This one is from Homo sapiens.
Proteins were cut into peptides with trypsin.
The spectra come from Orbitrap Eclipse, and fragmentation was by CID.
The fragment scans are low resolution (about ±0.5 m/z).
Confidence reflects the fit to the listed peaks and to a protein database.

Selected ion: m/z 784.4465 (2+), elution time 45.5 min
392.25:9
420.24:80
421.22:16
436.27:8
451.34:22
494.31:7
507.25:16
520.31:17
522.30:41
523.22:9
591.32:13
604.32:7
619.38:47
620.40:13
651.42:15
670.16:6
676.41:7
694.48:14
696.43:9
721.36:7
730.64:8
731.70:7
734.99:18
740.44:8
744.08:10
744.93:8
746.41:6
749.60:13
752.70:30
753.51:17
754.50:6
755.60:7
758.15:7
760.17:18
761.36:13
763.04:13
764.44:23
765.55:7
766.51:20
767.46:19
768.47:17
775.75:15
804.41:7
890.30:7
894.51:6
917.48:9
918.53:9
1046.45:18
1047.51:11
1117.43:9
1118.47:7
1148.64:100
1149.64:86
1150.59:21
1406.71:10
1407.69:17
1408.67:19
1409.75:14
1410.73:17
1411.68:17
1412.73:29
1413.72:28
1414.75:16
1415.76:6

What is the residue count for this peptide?
Its length is 9 residues.

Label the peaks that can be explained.
| m/z | ion |
|---|---|
| 451.34 | y1 +K[+304.2071] |
| 522.30 | y2 +A |
| 651.42 | y3 +E |
| 764.44 | y4 +L |
| 1148.64 | y8 |
| 420.24 | b1 +[+304.2071]-D |
| 604.32 | b3 +PS |
| 804.41 | b5 +AE |
| 917.48 | b6 +L |
| 1046.45 | b7 +E |
| 1117.43 | b8 +A |
| 746.41 | y4-H2O |
| 392.25 | a1 |
| 421.22 | b1 isotope |
| 523.22 | y2 isotope |
| 765.55 | y4 isotope |
| 1047.51 | b7 isotope |
| 1118.47 | b8 isotope |
| 1149.64 | y8 isotope |

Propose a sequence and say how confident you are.
[+304.2071]-DPSAELEAK[+304.2071] (confidence 99%)

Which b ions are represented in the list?
b1, b3, b5, b6, b7 and b8.

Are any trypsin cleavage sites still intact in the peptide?
There are none.